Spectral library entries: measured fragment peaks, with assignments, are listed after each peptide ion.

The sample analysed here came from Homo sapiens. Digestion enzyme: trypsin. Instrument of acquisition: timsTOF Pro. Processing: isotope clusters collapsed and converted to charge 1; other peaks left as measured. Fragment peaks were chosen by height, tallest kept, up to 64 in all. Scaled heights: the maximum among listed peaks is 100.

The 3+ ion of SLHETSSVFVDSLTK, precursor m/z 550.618
217.063	1	?
219.146	1	?
253.095	3	?
272.134	2	?
283.137	1	?
298.140	3	?
322.146	2	?
326.134	2	?
332.137	1	?
335.142	2	?
338.179	4	b3
343.227	2	y3-18
351.163	2	?
362.173	3	int(FVD)
362.664	2	b7-18^2+
396.216	3	y7-18^2+
403.193	1	?
408.187	4	?
423.217	1	?
431.201	2	?
439.239	5	?
446.213	3	?
448.275	16	y4
467.221	7	b4
487.224	2	?
499.257	2	?
506.271	2	?
518.279	2	?
529.229	2	?
539.940	2	?
563.305	65	y5
568.273	14	b5
576.293	3	?
578.304	3	?
595.264	10	?
611.954	3	?
623.277	10	?
637.305	5	b6-18
654.255	3	?
655.308	13	b6
659.305	3	?
662.372	68	y6
671.272	6	?
706.318	27	?
707.309	5	?
712.350	2	?
724.327	58	b7-18
726.325	4	?
742.337	34	b7
759.878	2	?
768.365	2	?
793.445	2	?
809.442	100	y7
813.413	6	a8
823.397	45	b8-18
841.404	7	b8
842.403	8	b8 isotope
853.381	3	?
871.386	2	?
908.521	5	y8
913.407	6	?
937.473	2	?
988.484	9	b9
2178.104	1	?
Confidence: very strong, 99%